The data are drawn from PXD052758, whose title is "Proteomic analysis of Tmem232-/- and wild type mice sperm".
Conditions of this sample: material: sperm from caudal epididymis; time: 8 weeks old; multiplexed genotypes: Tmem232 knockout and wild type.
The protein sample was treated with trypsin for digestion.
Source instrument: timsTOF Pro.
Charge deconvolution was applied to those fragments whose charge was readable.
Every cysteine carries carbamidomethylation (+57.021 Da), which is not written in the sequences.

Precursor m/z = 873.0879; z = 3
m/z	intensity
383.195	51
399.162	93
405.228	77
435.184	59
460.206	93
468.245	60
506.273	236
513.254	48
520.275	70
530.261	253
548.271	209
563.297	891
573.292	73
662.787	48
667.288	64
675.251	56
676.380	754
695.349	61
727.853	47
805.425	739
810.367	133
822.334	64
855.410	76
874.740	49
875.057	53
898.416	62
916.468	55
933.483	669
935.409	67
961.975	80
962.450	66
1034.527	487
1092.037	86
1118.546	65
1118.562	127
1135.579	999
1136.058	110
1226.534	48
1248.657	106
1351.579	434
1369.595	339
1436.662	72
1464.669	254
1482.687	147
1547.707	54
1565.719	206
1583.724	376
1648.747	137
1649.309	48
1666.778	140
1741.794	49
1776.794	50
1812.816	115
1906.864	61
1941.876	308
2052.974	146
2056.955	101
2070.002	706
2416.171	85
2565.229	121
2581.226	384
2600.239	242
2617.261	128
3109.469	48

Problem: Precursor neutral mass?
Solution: Mass (neutral) 2616.242 Da, computed as (m/z − 1.00728) × 3.

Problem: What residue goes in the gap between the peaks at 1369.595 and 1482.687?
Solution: Gap: 113.092 | Match: leucine or isoleucine (L/I) | Residue mass: 113.084

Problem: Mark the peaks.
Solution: y3 (405.228); y4 (506.273); y5 (563.297); y6 (676.380); y7 (805.425); y8 (933.483); y9 (1034.527); y10 (1135.579); y11 (1248.657); y19 (2070.002); y20++ (1092.037); b4 (435.184); b5 (548.271); b6 (695.349); b7 (810.367); b13 (1369.595); b14 (1482.687); b15 (1583.724); b17 (1812.816); b18 (1941.876); y8-NH3 (916.468); y10-NH3 (1118.546); y19-NH3 (2052.974); b5-H2O (530.261); b13-H2O (1351.579); b14-H2O (1464.669); b15-H2O (1565.719); b16-H2O (1666.778); b17-NH3++ (898.416); a5 (520.275); p (2617.261); internal TTQE (460.206)

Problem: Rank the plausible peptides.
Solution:
* EAFSLFDKDGDGSITTQELGTVMR	secure, 99%

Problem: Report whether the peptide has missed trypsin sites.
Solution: After K8; 1 in total.

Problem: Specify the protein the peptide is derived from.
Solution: Calmodulin-like protein 3 (Calml3, Q9D6P8), residues 15 to 38.

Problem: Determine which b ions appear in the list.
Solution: b4, b5, b6, b7, b13, b14, b15, b17 and b18.